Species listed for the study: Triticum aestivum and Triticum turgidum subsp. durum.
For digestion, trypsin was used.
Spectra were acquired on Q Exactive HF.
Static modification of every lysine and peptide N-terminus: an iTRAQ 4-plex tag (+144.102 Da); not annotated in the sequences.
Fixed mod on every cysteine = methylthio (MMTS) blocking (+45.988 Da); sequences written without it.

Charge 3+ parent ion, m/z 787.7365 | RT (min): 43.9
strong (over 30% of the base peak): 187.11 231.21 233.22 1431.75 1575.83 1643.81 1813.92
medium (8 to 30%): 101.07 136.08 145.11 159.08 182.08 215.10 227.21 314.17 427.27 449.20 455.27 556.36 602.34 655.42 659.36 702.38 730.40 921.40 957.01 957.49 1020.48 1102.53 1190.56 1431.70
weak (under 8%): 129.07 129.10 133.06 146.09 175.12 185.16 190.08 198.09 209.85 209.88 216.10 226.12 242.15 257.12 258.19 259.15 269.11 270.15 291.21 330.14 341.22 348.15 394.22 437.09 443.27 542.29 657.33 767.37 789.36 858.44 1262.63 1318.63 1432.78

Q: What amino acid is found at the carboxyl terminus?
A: That is glycine (G).

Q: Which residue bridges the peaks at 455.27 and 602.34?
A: The two peaks differ by 147.07; this matches phenylalanine (F), residue mass 147.07.

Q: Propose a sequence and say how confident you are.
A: GGPVFGAGAEDGKPDLGVTGTGGG
Match confidence: 99%

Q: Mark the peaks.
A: 133.06 (y2) | 190.08 (y3) | 348.15 (y5) | 449.20 (y6) | 259.15 (b2) | 455.27 (b4) | 602.34 (b5) | 659.36 (b6) | 730.40 (b7) | 1102.53 (b11) | 1431.75 (b13) | 1643.81 (b15) | 1813.92 (b17) | 957.01 (b18^2) | 330.14 (y5-H2O) | 198.09 (internal GTG-H2O) | 216.10 (internal GTG) | 257.12 (internal GAGA) | 145.11 (whole tag)

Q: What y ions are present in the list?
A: y2, y3, y5 and y6.

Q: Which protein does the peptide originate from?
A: Seed maturation protein PM41 (TRITD_4Bv1G120900, A0A9R0T938, Triticum turgidum), residues 65 to 88 (other genes whose proteins hold it: 1).

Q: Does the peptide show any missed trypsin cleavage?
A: The peptide contains none.

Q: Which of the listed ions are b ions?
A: b2, b4, b5, b6, b7, b11, b13, b15, b17 and b18.